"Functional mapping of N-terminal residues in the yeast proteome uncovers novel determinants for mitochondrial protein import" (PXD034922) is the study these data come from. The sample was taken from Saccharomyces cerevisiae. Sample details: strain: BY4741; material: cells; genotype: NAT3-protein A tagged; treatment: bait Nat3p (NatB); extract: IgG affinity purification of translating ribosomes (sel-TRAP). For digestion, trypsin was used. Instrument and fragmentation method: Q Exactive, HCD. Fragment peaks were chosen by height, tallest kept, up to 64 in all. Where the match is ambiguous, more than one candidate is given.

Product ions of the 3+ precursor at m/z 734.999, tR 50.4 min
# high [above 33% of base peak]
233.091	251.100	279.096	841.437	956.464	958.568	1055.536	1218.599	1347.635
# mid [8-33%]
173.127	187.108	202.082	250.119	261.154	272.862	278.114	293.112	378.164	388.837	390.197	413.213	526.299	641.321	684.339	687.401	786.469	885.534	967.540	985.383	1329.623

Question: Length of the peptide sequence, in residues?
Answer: It has 18 residues.

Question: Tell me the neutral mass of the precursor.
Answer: The neutral mass is 2201.975 Da, from (m/z − 1.00728) × 3.

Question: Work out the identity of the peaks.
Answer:
187.108 internal-VS
202.082 internal-SN
250.119 internal-NY-CO
251.100 a2+
278.114 internal-NY
279.096 b2+
293.112 internal-YE
378.164 b3+
413.213 y3+
526.299 y4+
641.321 y5+
841.437 y7+
956.464 y8+
985.383 b8+
1055.536 y9+
1218.599 y10+
1329.623 y11-H2O+
1347.635 y11+

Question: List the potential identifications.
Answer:
* YDVSNNYEYVDSIDLHEK | 0.99

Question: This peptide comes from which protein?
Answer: Eukaryotic translation initiation factor 3 subunit I (TIF34, P40217), residues 180 to 197.